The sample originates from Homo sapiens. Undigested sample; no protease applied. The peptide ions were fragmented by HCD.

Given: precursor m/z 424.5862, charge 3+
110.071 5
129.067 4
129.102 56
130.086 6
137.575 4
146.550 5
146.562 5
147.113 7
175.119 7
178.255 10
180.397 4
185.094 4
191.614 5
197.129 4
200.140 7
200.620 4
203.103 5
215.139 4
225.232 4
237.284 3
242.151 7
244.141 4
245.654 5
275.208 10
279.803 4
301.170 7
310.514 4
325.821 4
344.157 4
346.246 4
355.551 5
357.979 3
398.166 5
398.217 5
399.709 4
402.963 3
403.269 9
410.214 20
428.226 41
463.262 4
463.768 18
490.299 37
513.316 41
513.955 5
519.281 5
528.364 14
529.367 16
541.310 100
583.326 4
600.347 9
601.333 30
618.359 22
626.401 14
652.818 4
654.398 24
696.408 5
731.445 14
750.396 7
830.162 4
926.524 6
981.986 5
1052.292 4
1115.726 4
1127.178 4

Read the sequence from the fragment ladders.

Precursor m/z 424.5862 at 3+ works out to 1270.737 Da neutral mass.

y ladder, starting at 19.018 for water plus a proton, read from the C-terminus:
y1 147.113: +128.095 = K
y2 275.208: +128.095 = K
y3 346.246: +71.038 = A
y4 403.269: +57.023 = G
y5 490.299: +87.030 = S
y6 618.359: +128.060 = Q
y7 731.445: +113.086 = L/I
MH+ exceeds the last y ion by 540.30, corresponding to a stretch that the mass alone does not identify

b series (read from the N-terminus; start 1.007, a proton):
b2 244.141: +243.134 = a gap, perhaps D + K, or R + S
b4 428.226: +184.085 = a gap, perhaps P + S
b5 541.310: +113.084 = L/I
b6 654.398: +113.088 = L/I

So far the sequence reads [243.134][184.085]LLQSGAKK, with masses in place of the unread parts. Leu and Ile weigh the same, so both are written L.

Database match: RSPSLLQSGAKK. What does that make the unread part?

RS weighs 243.133, for the gap of 243.134.
PS weighs 184.085, for the gap of 184.085.
Its calculated mass is 1270.736 Da, and the precursor gives 1270.737.

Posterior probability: 0.99
Annotated peaks:
147.11	y1+ +K
275.21	y2+ +K
346.25	y3+ +A
403.27	y4+ +G
490.30	y5+ +S
245.65	y5++
618.36	y6+ +Q
731.45	y7+ +L
244.14	b2+ +RS
428.23	b4+ +PS
541.31	b5+ +L
654.40	b6+ +L
129.10	y1-H2O+
130.09	y1-NH3+
600.35	y6-H2O+
601.33	y6-NH3+
301.17	y6-NH3++
410.21	b4-H2O+
513.32	a5+
626.40	a6+
129.07	internal GA
185.09	internal SP
200.14	internal AK
242.15	internal LQ
344.16	internal QSGA